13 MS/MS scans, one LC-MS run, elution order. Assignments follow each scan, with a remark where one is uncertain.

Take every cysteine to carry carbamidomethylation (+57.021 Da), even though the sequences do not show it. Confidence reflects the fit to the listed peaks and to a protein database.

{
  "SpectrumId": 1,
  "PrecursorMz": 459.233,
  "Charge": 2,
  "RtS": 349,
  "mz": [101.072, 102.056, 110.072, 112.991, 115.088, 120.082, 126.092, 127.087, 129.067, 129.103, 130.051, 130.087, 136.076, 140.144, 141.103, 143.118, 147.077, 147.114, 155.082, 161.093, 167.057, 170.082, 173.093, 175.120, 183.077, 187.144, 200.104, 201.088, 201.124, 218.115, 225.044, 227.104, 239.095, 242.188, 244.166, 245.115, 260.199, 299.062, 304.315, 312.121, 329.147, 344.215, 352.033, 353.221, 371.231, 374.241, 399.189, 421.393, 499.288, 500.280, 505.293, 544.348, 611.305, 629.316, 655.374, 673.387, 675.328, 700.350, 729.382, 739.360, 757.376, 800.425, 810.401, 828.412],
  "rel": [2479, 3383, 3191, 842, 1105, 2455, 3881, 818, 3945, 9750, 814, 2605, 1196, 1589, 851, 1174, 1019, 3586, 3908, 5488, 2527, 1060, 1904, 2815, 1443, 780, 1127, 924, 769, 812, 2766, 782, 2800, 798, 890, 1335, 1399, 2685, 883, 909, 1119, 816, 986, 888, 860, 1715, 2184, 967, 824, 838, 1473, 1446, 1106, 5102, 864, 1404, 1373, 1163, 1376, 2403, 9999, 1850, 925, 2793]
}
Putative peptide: KLEEEAGAA, probability 99%
Modified residues: none
Formula: C38H64N10O16
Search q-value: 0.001
Ions assigned: 161.093 y2+, 218.115 y3+, 242.188 b2+, 371.231 b3+, 629.316 b5+, 700.350 b6+, 757.376 b7+, 828.412 b8+, 200.104 y3-H2O+, 353.221 b3-H2O+, 611.305 b5-H2O+, 739.360 b7-H2O+, 810.401 b8-H2O+, 729.382 a7+, 800.425 a8+, 329.147 internal EAGA, 102.056 Imm-E

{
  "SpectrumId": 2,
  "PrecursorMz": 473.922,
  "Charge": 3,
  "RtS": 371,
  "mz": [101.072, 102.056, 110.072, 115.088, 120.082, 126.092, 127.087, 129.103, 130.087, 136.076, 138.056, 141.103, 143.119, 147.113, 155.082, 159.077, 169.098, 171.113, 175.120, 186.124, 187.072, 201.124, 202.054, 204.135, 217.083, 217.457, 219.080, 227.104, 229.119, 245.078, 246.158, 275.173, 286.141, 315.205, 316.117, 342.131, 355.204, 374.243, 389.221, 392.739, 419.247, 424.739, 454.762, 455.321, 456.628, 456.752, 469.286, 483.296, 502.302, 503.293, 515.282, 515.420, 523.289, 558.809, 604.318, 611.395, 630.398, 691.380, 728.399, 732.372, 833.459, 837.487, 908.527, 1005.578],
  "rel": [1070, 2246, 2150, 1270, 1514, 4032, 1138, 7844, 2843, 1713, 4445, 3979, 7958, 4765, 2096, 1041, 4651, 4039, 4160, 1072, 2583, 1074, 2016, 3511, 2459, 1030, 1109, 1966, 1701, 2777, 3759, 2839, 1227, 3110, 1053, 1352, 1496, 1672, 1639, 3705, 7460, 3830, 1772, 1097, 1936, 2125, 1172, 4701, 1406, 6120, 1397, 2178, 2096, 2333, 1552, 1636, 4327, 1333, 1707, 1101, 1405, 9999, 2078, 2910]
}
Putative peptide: VADEPAPEKPAPAK, probability 99%
Modified residues: none
Formula: C63H102N16O21
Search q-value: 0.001
Ions assigned: 147.113 y1+, 315.205 y3+, 483.296 y5+, 611.395 y6+, 837.487 y8+, 419.247 y8++, 908.527 y9+, 454.762 y9++, 1005.578 y10+, 503.293 y10++, 171.113 b2+, 286.141 b3+, 129.103 y1-H2O+, 130.087 y1-NH3+, 201.124 y2-NH3+, 558.809 y11-H2O++, 143.119 a2+, 316.117 internal ADE, 342.131 internal DEP, 355.204 internal PEK, 523.289 internal PAPEK, 102.056 Imm-E

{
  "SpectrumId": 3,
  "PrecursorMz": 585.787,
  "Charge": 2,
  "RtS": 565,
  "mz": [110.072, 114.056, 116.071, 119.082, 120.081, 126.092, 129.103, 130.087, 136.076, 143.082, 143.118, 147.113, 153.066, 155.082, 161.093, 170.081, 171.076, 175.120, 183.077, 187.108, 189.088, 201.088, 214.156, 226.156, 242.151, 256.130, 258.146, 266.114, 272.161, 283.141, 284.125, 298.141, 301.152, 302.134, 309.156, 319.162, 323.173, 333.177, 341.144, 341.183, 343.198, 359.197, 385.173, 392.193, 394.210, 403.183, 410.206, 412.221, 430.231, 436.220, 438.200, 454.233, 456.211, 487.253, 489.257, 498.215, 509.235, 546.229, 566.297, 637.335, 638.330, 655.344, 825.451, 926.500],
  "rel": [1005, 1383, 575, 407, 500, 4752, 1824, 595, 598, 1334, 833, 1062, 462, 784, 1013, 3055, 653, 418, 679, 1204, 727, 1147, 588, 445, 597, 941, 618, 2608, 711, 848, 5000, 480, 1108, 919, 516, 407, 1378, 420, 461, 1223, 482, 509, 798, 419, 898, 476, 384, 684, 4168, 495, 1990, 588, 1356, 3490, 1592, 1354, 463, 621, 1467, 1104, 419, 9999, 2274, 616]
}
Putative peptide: [Acetyl]-ASTK[Malonyl]APGPGEK, probability 99%
Modified residues: acetylation on the N-terminus and malonylation on K4
Formula: C49H79N13O20
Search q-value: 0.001
Ions assigned: 147.113 y1+, 333.177 y3+, 430.231 y4+, 487.253 y5+, 655.344 y7+, 114.056 b1+, 201.088 b2+, 302.134 b3+, 129.103 y1-H2O+, 130.087 y1-NH3+, 258.146 y2-H2O+, 412.221 y4-H2O+, 566.297 y6-H2O+, 637.335 y7-H2O+, 183.077 b2-H2O+, 284.125 b3-H2O+, 155.082 internal PG, 161.093 internal ST-CO, 171.076 internal ST-H2O, 189.088 internal ST, 309.156 internal PGPG, 323.173 internal APGP, 341.144 internal GPGE, 385.173 internal STK[Malonyl]-H2O, 403.183 internal STK[Malonyl], 438.200 internal PGPGE, 638.330 y7-H2O+ isotope

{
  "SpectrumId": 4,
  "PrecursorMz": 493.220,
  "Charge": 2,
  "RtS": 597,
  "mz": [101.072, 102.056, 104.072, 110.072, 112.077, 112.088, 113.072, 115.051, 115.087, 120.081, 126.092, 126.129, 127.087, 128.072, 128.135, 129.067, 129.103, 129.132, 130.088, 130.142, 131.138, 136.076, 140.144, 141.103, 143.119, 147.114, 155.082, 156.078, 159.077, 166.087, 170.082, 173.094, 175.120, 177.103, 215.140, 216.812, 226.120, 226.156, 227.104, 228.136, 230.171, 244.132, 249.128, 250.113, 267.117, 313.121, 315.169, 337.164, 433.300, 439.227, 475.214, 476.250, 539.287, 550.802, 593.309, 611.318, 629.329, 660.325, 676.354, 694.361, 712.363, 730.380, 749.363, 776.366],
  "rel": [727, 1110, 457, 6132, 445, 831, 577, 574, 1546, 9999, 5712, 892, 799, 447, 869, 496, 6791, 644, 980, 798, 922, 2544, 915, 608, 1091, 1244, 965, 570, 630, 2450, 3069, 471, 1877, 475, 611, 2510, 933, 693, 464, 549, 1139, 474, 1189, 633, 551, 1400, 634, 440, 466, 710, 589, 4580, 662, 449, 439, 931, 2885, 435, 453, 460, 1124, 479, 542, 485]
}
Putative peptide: KDGTGK[Malonyl]M[Oxidation]F, probability 90%
Modified residues: malonylation on K6 and oxidation on M7
Formula: C41H64N10O16S
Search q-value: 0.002
Ions assigned: 166.087 y1+, 313.121 y2+, 244.132 b2+, 337.164 b6++, 249.128 y2-CH4SO+, 226.120 b2-H2O+, 227.104 b2-NH3+, 120.081 Imm-F

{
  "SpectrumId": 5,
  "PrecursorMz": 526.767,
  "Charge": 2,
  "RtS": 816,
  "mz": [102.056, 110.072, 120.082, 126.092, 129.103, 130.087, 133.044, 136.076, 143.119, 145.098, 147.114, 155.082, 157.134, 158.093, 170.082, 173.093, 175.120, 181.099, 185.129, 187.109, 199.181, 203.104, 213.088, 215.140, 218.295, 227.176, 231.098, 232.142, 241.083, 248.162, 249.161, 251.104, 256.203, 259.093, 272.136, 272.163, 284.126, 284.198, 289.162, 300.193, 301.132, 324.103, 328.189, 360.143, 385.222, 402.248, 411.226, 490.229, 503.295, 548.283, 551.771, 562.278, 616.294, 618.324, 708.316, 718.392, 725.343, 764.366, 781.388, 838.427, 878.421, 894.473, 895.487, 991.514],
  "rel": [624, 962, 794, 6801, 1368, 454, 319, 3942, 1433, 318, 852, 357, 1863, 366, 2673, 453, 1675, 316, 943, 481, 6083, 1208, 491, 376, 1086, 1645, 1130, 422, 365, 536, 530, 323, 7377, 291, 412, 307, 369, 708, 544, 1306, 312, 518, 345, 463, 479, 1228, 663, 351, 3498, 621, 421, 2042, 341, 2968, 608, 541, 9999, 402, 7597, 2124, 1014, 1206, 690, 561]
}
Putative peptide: K[Malonyl]IYCINR, probability 99%
Modified residues: malonylation on K1
Formula: C45H73N13O14S
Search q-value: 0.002
Ions assigned: 175.120 y1+, 289.162 y2+, 402.248 y3+, 562.278 y4+, 725.343 y5+, 838.427 y6+, 328.189 b2+, 764.366 b5+, 158.093 y1-NH3+, 272.136 y2-NH3+, 385.222 y3-NH3+, 708.316 y5-NH3+, 187.109 a1+, 300.193 a2+, 133.044 Imm-C(cam), 136.076 Imm-Y

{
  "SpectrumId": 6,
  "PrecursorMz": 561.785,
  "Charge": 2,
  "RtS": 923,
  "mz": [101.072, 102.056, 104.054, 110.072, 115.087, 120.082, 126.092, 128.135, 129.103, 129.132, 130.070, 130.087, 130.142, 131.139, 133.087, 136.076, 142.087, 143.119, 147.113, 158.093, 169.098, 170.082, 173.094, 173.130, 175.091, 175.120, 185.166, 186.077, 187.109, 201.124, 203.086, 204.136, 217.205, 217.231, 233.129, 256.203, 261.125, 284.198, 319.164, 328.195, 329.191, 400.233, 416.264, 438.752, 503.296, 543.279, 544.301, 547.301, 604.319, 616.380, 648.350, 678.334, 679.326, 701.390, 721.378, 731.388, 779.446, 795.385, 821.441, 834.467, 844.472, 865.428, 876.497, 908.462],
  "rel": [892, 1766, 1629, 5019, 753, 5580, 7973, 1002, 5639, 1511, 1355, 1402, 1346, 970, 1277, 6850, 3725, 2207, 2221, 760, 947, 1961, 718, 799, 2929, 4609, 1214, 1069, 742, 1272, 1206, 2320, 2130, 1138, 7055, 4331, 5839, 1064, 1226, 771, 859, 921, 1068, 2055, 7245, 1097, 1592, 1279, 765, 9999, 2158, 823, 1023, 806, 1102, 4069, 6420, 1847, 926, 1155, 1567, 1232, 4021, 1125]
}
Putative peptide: K[Malonyl]LM[Oxidation]TFAGPR, probability 90%
Modified residues: malonylation on K1 and oxidation on M3
Formula: C49H79N13O15S
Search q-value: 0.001
Ions assigned: 175.120 y1+, 329.191 y3+, 400.233 y4+, 547.301 y5+, 648.350 y6+, 795.385 y7+, 908.462 y8+, 158.093 y1-NH3+, 731.388 y7-CH4SO+, 844.472 y8-CH4SO+, 187.109 a1+, 104.054 Imm-M, 120.082 Imm-F

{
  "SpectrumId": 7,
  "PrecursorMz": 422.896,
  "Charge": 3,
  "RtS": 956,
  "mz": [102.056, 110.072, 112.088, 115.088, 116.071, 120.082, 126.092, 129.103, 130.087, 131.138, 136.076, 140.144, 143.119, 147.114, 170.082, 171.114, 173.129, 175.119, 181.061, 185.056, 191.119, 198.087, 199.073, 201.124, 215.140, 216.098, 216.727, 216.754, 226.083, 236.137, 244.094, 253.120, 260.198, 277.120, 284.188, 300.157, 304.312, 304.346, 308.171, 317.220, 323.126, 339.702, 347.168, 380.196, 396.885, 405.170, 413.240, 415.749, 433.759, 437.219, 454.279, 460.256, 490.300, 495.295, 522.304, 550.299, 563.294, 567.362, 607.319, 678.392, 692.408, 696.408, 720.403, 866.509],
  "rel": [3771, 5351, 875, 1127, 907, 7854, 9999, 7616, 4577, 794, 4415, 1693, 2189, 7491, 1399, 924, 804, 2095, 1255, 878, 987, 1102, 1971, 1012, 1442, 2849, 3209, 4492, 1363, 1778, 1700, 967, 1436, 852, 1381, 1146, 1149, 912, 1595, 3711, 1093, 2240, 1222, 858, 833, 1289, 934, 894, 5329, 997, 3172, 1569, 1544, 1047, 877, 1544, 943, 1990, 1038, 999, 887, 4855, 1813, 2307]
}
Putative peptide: NELK[Malonyl]ELHGIK, probability 99%
Modified residues: malonylation on K4
Formula: C55H91N15O19
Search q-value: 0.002
Ions assigned: 147.114 y1+, 260.198 y2+, 317.220 y3+, 454.279 y4+, 567.362 y5+, 284.188 y5++, 696.408 y6+, 244.094 b2+, 129.103 y1-H2O+, 130.087 y1-NH3+, 678.392 y6-H2O+, 339.702 y6-H2O++, 226.083 b2-H2O+, 216.098 a2+, 308.171 internal LHG, 380.196 internal ELH, 437.219 internal ELHG, 102.056 Imm-E, 110.072 Imm-H

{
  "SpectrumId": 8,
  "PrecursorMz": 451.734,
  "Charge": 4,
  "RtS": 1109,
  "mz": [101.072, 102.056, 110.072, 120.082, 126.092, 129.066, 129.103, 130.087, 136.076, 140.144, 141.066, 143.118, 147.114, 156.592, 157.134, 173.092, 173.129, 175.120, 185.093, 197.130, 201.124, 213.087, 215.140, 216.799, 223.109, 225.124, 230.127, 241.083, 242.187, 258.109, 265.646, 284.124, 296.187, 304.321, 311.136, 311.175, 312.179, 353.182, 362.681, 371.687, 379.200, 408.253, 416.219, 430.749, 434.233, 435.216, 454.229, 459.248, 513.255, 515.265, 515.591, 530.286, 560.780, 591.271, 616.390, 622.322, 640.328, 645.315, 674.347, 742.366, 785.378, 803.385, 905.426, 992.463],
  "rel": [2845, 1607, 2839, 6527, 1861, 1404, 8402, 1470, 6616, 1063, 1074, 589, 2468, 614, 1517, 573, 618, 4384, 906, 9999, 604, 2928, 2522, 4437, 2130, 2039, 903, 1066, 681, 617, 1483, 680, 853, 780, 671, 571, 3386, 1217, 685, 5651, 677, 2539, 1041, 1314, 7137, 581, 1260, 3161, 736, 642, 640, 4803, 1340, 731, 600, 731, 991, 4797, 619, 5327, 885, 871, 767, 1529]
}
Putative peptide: ELQEAIKSYPDAFHR, probability 99%
Modified residues: none
Formula: C81H122N22O25
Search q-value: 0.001
Ions assigned: 175.120 y1+, 312.179 y2+, 156.592 y2++, 459.248 y3+, 230.127 y3++, 530.286 y4+, 265.646 y4++, 645.315 y5+, 742.366 y6+, 371.687 y6++, 905.426 y7+, 992.463 y8+, 560.780 y9++, 513.255 y4-NH3+, 362.681 y6-H2O++, 225.124 b2-H2O+, 353.182 b3-H2O+, 102.056 a1+, 215.140 a2+, 185.093 internal PD-CO, 213.087 internal PD, 242.187 internal IK, 258.109 internal QE, 284.124 internal PDA, 379.200 internal KSY, 101.072 Imm-Q, 110.072 Imm-H, 120.082 Imm-F, 136.076 Imm-Y

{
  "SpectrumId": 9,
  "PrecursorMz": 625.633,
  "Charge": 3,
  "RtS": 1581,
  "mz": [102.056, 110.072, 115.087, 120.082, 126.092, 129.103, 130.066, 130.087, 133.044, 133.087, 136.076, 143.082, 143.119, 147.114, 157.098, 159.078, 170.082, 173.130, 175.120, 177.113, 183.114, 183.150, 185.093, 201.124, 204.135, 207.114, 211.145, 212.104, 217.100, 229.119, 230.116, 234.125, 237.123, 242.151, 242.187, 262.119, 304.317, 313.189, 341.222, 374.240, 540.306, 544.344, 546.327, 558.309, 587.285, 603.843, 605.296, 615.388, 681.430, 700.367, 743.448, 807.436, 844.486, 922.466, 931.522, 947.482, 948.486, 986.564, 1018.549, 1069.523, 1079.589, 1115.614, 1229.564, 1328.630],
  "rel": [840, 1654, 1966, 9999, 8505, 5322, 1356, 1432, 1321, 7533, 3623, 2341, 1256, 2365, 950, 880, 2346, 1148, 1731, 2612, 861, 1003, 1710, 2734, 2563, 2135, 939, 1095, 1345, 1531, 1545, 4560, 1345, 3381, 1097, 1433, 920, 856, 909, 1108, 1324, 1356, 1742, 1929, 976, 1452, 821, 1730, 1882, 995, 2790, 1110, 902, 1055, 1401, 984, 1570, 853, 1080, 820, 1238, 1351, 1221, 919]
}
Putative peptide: NFAK[Malonyl]VCFDNFGDKVK, probability 99%
Modified residues: malonylation on K4
Formula: C84H123N21O26S
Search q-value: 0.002
Ions assigned: 147.114 y1+, 546.327 y5+, 807.436 y7+, 922.466 y8+, 1069.523 y9+, 1229.564 y10+, 1328.630 y11+, 262.119 b2+, 129.103 y1-H2O+, 130.087 y1-NH3+, 234.125 a2+, 120.082 Imm-F, 133.044 Imm-C(cam)

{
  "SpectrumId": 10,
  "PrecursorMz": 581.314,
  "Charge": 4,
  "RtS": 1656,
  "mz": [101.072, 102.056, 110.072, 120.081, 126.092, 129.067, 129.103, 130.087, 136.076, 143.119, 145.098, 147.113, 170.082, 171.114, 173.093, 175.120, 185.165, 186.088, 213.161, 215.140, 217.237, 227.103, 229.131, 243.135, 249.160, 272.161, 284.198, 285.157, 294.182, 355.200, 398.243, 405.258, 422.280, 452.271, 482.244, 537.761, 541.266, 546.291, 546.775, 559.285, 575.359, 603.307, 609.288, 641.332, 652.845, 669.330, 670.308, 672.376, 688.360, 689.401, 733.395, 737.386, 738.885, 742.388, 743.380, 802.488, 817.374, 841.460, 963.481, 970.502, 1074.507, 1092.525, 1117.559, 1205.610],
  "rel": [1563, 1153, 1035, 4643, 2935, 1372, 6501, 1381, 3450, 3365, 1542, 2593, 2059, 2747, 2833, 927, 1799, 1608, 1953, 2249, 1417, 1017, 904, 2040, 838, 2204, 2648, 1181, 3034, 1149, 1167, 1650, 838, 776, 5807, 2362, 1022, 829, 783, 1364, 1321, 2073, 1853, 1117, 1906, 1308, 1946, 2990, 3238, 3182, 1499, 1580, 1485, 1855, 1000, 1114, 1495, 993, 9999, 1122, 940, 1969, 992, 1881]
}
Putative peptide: KYIK[Malonyl]NLTAVLEPEKADEFK, probability 65% or K[Malonyl]YIKNLTAVLEPEKADEFK, probability 30%
These differ only in where the modification sits.
Ions assigned for the first candidate: 147.113 y1+, 294.182 y2+, 609.288 y5+, 737.386 y6+, 963.481 y8+, 482.244 y8++, 1092.525 y9+, 1205.610 y10+, 603.307 y10++, 652.845 y11++, 688.360 y12++, 738.885 y13++, 733.395 b5+, 129.103 y1-H2O+, 130.087 y1-NH3+, 1074.507 y9-H2O+, 537.761 y9-H2O++, 143.119 internal AV-CO, 145.098 internal TA-CO, 171.114 internal AV, 173.093 internal TA, 185.165 internal VL-CO, 213.161 internal VL, 215.140 internal LT, 227.103 internal EP, 243.135 internal LE, 272.161 internal TAV, 284.198 internal AVL, 355.200 internal PEK, 541.266 internal PEKAD, 670.308 internal PEKADE, 102.056 Imm-E, 120.081 Imm-F, 136.076 Imm-Y

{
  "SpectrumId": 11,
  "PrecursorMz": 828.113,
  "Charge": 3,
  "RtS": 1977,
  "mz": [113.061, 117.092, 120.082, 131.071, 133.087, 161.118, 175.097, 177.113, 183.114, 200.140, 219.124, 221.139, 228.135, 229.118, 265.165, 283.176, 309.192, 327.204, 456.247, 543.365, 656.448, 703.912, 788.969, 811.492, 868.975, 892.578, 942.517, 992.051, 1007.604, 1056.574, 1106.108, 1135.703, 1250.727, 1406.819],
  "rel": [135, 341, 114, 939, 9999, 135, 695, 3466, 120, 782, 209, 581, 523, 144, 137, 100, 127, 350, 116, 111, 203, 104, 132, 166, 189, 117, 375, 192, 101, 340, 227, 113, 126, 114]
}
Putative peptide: NLVEVFCK[Malonyl]GVDKDHVLLLAAR, probability 90%
Modified residues: malonylation on K8
Formula: C110H180N30O33S
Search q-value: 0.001
Ions assigned: 543.365 y5+, 656.448 y6+, 892.578 y8+, 1007.604 y9+, 1135.703 y10+, 1250.727 y11+, 1406.819 y13+, 703.912 y13++, 228.135 b2+, 327.204 b3+, 456.247 b4+, 309.192 b3-H2O+, 200.140 a2+, 120.082 Imm-F

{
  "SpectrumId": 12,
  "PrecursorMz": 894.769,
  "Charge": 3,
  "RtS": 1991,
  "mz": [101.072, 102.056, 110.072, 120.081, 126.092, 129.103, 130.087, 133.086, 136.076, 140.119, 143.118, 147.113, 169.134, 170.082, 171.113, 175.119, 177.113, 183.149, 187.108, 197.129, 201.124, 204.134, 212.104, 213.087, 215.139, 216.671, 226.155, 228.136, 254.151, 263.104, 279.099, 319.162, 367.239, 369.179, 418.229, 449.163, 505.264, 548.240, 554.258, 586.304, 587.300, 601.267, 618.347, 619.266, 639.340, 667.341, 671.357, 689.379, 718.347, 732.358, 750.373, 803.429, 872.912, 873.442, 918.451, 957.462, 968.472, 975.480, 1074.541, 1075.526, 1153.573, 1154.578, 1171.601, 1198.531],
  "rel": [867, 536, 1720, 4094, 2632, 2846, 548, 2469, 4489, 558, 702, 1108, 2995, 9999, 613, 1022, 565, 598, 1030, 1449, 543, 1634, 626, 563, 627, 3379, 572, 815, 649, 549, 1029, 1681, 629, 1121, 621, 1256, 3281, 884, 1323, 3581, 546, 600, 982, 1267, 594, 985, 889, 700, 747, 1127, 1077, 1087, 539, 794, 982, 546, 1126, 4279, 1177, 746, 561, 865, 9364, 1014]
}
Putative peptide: YDSTLGIFDADVK[Malonyl]PVGDNAISVDGK, probability 99%
Modified residues: malonylation on K13
Formula: C117H180N28O44
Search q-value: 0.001
Ions assigned: 147.113 y1+, 204.134 y2+, 319.162 y3+, 418.229 y4+, 505.264 y5+, 618.347 y6+, 689.379 y7+, 803.429 y8+, 918.451 y9+, 975.480 y10+, 1074.541 y11+, 1171.601 y12+, 586.304 y12++, 279.099 b2+, 750.373 b7+, 1198.531 b11+, 129.103 y1-H2O+, 130.087 y1-NH3+, 187.108 y2-NH3+, 957.462 y10-H2O+, 1154.578 y12-NH3+, 732.358 b7-H2O+, 143.118 internal LG-CO, 169.134 internal PV-CO, 171.113 internal LG, 197.129 internal PV, 201.124 internal IS, 215.139 internal TL, 254.151 internal PVG, 263.104 internal FD, 369.179 internal PVGD, 449.163 internal FDAD, 554.258 internal PVGDNA, 120.081 Imm-F, 136.076 Imm-Y

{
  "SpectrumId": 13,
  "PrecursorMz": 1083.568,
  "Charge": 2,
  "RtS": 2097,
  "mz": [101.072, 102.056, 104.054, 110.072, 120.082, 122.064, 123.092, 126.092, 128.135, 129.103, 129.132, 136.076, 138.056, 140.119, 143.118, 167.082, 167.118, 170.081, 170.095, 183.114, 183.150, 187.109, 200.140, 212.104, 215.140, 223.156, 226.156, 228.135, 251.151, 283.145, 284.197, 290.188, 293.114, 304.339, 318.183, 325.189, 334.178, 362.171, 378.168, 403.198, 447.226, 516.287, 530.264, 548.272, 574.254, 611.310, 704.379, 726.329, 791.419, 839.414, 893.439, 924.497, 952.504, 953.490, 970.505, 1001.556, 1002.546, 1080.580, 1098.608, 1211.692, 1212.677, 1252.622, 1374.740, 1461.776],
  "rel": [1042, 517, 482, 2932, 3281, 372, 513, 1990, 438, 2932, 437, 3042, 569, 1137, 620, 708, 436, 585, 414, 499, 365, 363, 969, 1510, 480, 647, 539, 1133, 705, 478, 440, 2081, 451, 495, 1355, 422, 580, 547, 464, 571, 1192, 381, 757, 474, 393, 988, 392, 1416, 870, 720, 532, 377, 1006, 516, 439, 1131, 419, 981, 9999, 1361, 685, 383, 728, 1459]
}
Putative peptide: K[Malonyl]FETLSYLPPLSTDDLLK, probability 90%
Modified residues: malonylation on K1
Formula: C100H156N20O33
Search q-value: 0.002
Ions assigned: 704.379 y6+, 791.419 y7+, 1001.556 y9+, 1098.608 y10+, 1211.692 y11+, 1374.740 y12+, 1461.776 y13+, 362.171 b2+, 129.103 y1-H2O+, 1080.580 y10-H2O+, 574.254 b4-H2O+, 187.109 a1+, 334.178 a2+, 378.168 internal FET, 611.310 internal PPLSTD, 102.056 Imm-E, 120.082 Imm-F, 136.076 Imm-Y, 1002.546 y9+ isotope, 1212.677 y11+ isotope

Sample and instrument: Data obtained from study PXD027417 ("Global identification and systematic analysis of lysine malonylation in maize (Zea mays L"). Species of origin: Zea mays. Qualitative survey of lysine malonylation in maize young leaves. Leaf protein pooled from three plants was digested, fractionated and enriched with an anti-malonyllysine antibody, then analysed by LC-MS/MS to map malonylation sites; there is no comparison between conditions. Conditions of this sample: strain: Qingnong-11; material: young leaves; time: four-leaf stage; setting: greenhouse, 25 °C; extract: anti-malonyllysine antibody enrichment of tryptic peptides. The peptides result from digestion with trypsin. Instrument and fragmentation method: Q Exactive Plus, HCD.